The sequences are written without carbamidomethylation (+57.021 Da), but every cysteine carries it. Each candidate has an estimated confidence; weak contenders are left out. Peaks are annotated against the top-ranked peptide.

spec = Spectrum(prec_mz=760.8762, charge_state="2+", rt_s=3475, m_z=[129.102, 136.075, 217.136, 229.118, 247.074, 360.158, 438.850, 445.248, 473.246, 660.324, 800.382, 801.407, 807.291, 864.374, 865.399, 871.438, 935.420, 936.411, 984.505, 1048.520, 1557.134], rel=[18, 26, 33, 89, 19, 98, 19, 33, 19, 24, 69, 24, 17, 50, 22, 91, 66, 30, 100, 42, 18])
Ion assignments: y6 at 660.32, y8 +GM[+15.9949] at 864.37, y9 +A at 935.42, y10 +I at 1048.52, b2 +ID at 229.12, b3 +M at 360.16, b4 +I at 473.25, y8-CH4SO at 800.38, y10-CH4SO at 984.51, a4 at 445.25, internal DM at 247.07
Assignment: IDMIIAGM[+15.9949]SPTAER [fairly confident, 90%]
Modifications: oxidation on M8
Molecular formula: C63H109N17O22S2
Theoretical neutral mass: 1519.7375 Da
Intensity explained: 67%
From protein: Amino acid ABC transporter, amino acid-binding protein/permease protein (SP_0453, A0A0H2UNP9)
Observed mass: 1519.738 Da
Order not fixed by the main ion series: I1-D2, G7-M8, S9-R14

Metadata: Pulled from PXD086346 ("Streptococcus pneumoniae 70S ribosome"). In terms of species, the sample is from Streptococcus pneumoniae TIGR4. Recorded for this sample: strain: TIGR4; material: purified 70S ribosome; genotype: wild type; extract: in-gel trypsin digest, three gel slices. The protease here was trypsin. Measurements were performed with Q Exactive HF as the instrument.